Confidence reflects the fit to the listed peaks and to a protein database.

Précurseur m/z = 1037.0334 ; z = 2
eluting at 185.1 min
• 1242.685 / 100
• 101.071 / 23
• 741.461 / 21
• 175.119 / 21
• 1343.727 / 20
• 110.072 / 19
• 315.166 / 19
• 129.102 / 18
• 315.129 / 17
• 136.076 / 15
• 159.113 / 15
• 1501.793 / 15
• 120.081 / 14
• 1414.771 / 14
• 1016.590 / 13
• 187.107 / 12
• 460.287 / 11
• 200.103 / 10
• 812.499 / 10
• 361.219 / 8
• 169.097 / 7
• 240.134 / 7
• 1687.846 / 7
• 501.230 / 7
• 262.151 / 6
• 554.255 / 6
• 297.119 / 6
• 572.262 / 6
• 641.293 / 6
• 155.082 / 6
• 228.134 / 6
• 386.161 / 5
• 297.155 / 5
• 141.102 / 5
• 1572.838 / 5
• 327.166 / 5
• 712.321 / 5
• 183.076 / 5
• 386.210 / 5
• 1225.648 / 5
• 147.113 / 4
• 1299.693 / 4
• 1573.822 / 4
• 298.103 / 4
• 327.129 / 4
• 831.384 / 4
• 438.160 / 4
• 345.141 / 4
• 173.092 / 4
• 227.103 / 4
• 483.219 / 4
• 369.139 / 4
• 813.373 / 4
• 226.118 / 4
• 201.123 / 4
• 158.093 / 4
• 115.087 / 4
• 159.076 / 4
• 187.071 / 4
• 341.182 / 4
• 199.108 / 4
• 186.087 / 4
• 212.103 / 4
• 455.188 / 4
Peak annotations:
175.119,y1
262.151,y2
361.219,y3
460.287,y4
741.461,y7
812.499,y8
1016.590,y10
1242.685,y12
1343.727,y13
1414.771,y14
1501.793,y15
1572.838,y16
187.107,b2
315.166,b3
501.230,b5
572.262,b6
831.384,b9
158.093,y1-NH3
1225.648,y12-NH3
169.097,b2-H2O
297.155,b3-H2O
483.219,b5-H2O
554.255,b6-H2O
641.293,b7-H2O
712.321,b8-H2O
813.373,b9-H2O
159.113,a2
155.082,int AT-H2O
159.076,int AS
173.092,int AT
187.071,int AD
199.108,int TP
200.103,int QA
227.103,int PE
228.134,int VQ
240.134,int APA
315.129,int QAD
345.141,int ADAS
101.071,imm(Q)
120.081,imm(F)
Candidate sequences:
1. SVQADASATPEGFAPAIVVSR (confidence 0.99)
Modified residues: none | Chemical formula: C90H145N25O31 | Calculated monoisotopic mass: 2072.0538 Da | Bonds covered: 14 of 20 | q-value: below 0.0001 | Organism: Bordetella bronchiseptica | Observed mass: 2072.052 Da | Order not shown by the fragments: S1-V2, A4-D5, P10-E11, G12-F13, P15-I17

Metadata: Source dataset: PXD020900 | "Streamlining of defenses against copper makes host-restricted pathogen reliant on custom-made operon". The sample was taken from Bordetella bronchiseptica. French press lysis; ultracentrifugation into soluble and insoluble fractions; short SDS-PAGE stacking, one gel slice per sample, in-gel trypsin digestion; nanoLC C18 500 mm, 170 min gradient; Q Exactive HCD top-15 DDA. Recorded for this sample: material: cells; medium: Stainer-Scholte medium. The digestion used trypsin. The experiment used Q Exactive as its mass spectrometer.